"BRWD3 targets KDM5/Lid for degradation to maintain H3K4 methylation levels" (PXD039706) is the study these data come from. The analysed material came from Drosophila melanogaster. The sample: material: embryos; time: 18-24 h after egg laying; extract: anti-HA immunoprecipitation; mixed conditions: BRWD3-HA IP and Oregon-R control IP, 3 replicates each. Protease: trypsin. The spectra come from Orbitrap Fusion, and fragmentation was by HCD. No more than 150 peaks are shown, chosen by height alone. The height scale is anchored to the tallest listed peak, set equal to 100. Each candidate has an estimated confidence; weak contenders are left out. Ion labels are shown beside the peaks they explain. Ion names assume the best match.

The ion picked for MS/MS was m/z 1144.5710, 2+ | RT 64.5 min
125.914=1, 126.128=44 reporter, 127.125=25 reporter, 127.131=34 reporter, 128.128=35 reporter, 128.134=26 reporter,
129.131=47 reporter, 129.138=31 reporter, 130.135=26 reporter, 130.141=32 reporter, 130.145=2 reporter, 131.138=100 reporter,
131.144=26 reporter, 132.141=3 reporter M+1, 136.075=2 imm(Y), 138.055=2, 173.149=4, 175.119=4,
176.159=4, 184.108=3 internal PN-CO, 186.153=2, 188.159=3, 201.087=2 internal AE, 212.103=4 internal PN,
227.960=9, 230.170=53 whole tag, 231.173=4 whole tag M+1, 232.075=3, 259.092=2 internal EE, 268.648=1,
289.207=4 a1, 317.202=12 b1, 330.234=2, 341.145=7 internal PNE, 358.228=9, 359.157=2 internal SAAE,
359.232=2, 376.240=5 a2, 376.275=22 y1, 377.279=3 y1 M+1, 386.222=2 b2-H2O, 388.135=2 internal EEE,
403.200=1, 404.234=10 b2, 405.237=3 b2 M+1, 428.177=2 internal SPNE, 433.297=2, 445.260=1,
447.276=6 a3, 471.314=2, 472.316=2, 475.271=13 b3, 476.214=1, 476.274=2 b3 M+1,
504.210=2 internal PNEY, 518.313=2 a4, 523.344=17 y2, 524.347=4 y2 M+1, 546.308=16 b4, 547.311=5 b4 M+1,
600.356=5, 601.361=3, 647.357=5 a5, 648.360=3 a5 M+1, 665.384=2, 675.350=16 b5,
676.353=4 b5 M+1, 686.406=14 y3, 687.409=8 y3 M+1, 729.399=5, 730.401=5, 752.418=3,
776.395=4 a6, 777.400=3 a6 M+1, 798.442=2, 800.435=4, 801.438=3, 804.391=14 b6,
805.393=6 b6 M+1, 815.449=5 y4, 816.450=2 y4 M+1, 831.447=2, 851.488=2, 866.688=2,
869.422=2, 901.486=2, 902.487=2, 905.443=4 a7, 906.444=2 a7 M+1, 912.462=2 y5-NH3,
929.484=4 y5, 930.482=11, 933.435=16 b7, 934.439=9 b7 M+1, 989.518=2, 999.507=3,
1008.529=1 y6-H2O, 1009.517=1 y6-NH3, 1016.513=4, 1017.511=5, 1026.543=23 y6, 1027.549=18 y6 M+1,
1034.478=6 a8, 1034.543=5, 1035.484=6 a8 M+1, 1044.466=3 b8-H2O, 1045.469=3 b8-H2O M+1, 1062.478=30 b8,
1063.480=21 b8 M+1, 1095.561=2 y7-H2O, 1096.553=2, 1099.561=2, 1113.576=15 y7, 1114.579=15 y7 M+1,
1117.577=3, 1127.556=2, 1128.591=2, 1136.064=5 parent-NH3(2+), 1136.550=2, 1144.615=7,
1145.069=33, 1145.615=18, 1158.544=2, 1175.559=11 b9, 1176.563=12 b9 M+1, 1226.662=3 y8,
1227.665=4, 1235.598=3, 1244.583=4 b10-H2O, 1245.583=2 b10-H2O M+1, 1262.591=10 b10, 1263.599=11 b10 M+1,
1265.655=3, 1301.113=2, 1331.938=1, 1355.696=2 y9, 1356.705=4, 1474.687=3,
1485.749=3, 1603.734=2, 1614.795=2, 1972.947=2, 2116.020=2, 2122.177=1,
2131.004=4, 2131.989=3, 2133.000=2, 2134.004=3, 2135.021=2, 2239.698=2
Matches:
#1 [TMT6plex]-SSAAEEEEISPNEYFK[TMT6plex], near certain
Formula: C95[13C]8H156N20[15N]2O36 | Precursor mass error: +0.6 ppm | Bonds covered: 15 of 15 | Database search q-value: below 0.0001